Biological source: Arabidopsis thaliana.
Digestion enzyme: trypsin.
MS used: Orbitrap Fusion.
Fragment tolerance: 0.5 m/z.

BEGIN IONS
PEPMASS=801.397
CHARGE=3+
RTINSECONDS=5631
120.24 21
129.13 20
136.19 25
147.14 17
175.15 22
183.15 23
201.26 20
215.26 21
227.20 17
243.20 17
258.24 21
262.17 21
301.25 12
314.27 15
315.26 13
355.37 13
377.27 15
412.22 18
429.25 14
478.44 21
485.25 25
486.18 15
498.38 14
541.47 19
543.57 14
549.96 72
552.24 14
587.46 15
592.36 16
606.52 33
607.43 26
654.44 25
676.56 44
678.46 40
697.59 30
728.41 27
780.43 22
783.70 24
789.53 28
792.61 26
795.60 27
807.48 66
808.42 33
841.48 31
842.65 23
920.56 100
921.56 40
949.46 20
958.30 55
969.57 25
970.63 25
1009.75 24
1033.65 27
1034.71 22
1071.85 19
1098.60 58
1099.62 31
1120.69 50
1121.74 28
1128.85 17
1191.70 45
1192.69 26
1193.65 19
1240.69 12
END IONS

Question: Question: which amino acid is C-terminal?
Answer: Lysine, K.

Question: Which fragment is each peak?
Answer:
m/z 920.56: y8
m/z 549.96: b9^2
m/z 807.48: y7
m/z 1098.60: b9
m/z 1120.69: y10
m/z 1191.70: y11
m/z 676.56: b12-H2O^2
m/z 921.56: y8 isotope
m/z 678.46: y6
m/z 606.52: b10^2
m/z 808.42: y7 isotope
m/z 1099.62: b9 isotope
m/z 841.48: b7
m/z 789.53: b14-H2O^2 or y7-H2O
m/z 1121.74: y10 isotope
m/z 1033.65: y9
m/z 728.41: b6
m/z 795.60: precursor-H2O^3
m/z 607.43: y5
m/z 1192.69: y11 isotope
m/z 969.57: b8
m/z 485.25: b8^2
m/z 1034.71: y9 isotope
m/z 478.44: y4
m/z 258.24: y2-H2O
m/z 1128.85: b20^2
m/z 147.14: y1
m/z 314.27: b5^2
m/z 377.27: y3

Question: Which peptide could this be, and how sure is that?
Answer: LHESC(+57.02)TLQEIASLIEAETTEK
Probability: 0.99

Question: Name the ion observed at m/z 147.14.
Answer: m/z 147.14 is y1: the last residue (K), charge 1+.

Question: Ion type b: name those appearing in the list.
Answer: b5, b6, b7, b8, b9, b10 and b20.

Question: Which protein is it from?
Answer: AAA-type ATPase family protein / ankyrin repeat family protein (At3g24530, Q9C5C7), residues 409 to 429; it is shared, with other genes numbering 2.

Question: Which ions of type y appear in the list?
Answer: y1, y3, y4, y5, y6, y7, y8, y9, y10 and y11.